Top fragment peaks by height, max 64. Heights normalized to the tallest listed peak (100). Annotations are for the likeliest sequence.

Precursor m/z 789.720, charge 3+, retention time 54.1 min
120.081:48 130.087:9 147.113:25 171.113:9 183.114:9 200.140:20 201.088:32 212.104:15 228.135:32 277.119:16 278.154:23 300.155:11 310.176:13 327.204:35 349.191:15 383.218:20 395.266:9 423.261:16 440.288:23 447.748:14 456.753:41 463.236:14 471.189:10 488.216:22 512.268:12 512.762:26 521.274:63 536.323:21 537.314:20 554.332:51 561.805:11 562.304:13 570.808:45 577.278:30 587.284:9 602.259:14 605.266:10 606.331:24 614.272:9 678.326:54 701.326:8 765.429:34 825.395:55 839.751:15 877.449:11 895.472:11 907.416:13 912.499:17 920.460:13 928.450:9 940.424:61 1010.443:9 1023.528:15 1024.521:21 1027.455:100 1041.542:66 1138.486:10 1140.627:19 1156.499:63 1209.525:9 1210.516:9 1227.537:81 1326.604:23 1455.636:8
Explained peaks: 147.113 y1; 278.154 y2; 349.191 y3; 463.236 y4; 577.278 y5; 678.326 y6; 825.395 y7; 940.424 y8; 1027.455 y9; 1156.499 y10; 1227.537 y11; 614.272 y11++; 1326.604 y12; 1455.636 y13; 907.416 y16++; 228.135 b2; 327.204 b3; 440.288 b4; 554.332 b5; 765.429 b7; 912.499 b8; 1041.542 b9; 130.087 y1-NH3; 1138.486 y10-H2O; 1209.525 y11-H2O; 1210.516 y11-NH3; 605.266 y11-H2O++; 310.176 b3-NH3; 423.261 b4-NH3; 536.323 b5-H2O; 895.472 b8-NH3; 1023.528 b9-H2O; 1024.521 b9-NH3; 200.140 a2; 171.113 int VA; 201.088 int AE; 212.104 int NP; 277.119 int FE; 300.155 int EVA; 488.216 int PNFE; 587.284 int PNFEV; 120.081 Imm-F
Candidates: {"QVVINPNFEVAESDFTNNAMK": "confident, 99%"}
Chemical formula: C103H159N27O35S
Share of listed intensity explained: 74%
Cleavages seen: 18 of 20
Observed mass: 2366.138 Da

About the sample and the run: The sample analysed here came from Homo sapiens. Fragmentation: HCD.